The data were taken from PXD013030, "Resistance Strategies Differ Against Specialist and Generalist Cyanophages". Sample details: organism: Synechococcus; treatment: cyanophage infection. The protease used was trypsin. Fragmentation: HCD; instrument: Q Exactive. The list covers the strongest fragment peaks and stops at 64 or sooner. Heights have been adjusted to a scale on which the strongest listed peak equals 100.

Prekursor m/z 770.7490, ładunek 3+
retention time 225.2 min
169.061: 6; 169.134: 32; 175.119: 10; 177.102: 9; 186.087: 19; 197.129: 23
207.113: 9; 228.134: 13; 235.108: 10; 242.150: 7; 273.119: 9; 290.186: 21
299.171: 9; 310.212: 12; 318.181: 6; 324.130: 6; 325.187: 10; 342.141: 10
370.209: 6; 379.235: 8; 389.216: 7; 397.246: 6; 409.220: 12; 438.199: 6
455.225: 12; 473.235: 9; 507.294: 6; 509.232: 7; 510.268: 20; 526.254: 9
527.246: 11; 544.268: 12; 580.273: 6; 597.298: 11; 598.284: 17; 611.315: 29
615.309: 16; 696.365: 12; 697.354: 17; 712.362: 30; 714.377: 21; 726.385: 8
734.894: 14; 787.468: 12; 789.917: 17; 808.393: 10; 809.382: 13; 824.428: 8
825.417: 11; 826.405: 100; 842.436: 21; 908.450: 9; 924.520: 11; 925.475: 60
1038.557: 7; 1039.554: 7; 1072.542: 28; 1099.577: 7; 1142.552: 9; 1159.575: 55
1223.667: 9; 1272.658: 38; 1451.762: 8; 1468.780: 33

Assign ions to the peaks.
169.06 b2-NH3, 169.13 int PV-CO, 175.12 y1, 186.09 b2, 197.13 int PV, 207.11 int SF-CO, 228.13 int VQ, 235.11 int SF, 242.15 int AAV, 273.12 b3, 299.17 int AVQ, 310.21 int PVL, 325.19 int VQP, 342.14 b4-H2O, 370.21 int AAVQ, 397.25 int PVLS, 409.22 y3, 455.23 b5-H2O, 473.24 b5, 510.27 y4, 527.25 b6-NH3, 544.27 b6, 597.30 b7-H2O, 598.28 b7-NH3, 611.32 y5, 615.31 b7, 696.37 b8-H2O, 697.35 b8-NH3, 712.36 y6, 714.38 b8, 726.39 y13-NH3^2, 734.89 y13^2, 789.92 y14-H2O^2, 808.39 y7-H2O, 809.38 y7-NH3, 824.43 b9-H2O, 825.42 b9-NH3, 826.41 y7, 842.44 b9, 908.45 y8-NH3, 925.48 y8, 1038.56 b11, 1039.55 b11+i, 1072.54 y9, 1142.55 y10-NH3, 1159.58 y10, 1272.66 y11, 1451.76 y13-NH3, 1468.78 y13

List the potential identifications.
1. ANSSLAAVQPVLSFVNTTTSFR (confidence 90%)

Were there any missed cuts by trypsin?
The peptide contains none.

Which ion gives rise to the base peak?
mz=826.405; ion=y7; description=the last 7 residues (NTTTSFR), charge 1+